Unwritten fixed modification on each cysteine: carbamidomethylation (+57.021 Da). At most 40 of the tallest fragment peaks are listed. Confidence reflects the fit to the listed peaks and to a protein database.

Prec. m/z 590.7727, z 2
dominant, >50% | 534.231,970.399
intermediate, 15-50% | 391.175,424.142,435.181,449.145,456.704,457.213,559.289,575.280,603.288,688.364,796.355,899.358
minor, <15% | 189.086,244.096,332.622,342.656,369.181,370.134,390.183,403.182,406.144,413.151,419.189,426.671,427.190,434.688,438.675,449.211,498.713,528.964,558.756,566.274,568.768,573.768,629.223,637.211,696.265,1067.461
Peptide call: LPAEEEDSYK
Match confidence: high, 90%
Mods: none
Chemical formula: C51H77N11O21
Backbone bonds with an ion: 3 of 9
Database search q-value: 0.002
Source protein: DUF4340 domain-containing protein (Cthe_2709, A3DIX9)
Assigned peaks:
  534.231 y9++
  899.358 y7
  970.399 y8
  1067.461 y9

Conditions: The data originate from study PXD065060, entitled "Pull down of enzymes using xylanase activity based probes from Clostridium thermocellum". Organism: Acetivibrio thermocellus DSM 2360. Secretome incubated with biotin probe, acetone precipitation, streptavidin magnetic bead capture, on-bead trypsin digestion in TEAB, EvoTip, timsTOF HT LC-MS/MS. The sample: strain: DSM 2360; material: secretome; medium: MTC medium with cellobiose. Peptides were produced with trypsin as the protease. Tandem mass spectra were obtained on timsTOF HT.